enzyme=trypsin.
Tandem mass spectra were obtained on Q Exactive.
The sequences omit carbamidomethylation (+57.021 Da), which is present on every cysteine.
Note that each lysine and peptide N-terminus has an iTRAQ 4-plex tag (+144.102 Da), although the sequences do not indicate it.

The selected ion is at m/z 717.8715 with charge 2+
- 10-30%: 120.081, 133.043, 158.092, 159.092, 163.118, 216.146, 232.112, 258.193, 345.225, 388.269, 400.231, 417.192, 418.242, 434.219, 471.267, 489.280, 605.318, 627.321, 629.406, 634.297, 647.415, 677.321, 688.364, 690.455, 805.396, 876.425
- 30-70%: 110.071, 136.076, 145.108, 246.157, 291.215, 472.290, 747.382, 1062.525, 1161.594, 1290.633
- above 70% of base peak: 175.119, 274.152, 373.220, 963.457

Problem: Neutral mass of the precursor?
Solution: First m/z − 1.00728, then × 2: 1433.728 Da.

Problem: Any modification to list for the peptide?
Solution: The answer is no.

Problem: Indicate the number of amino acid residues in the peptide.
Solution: Residues: 11.

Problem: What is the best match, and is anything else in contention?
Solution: EVVSELAECVR
Confidence in the match: very strong, 99%
Other candidates: none

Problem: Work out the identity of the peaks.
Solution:
  274.152 b1
  963.457 y8
  175.119 y1
  373.220 b2
  145.108 cleaved tag
  1062.525 y9
  246.157 a1
  1161.594 y10
  747.382 y6
  472.290 b3
  688.364 b5
  634.297 y5
  133.043 immonium C(cam)
  345.225 a2
  434.219 y3
  876.425 y7
  417.192 y3-NH3
  158.092 y1-NH3

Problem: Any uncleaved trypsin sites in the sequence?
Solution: No site was missed.

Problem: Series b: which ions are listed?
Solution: b1, b2, b3 and b5.

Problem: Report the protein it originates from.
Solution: Gem (Nuclear organelle) associated protein 4 (Gemin4, Q6P6L6), residues 374 to 384.

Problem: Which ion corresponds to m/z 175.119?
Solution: The annotation at m/z 175.119 is y1, which stands for the last residue (R), charge 1+.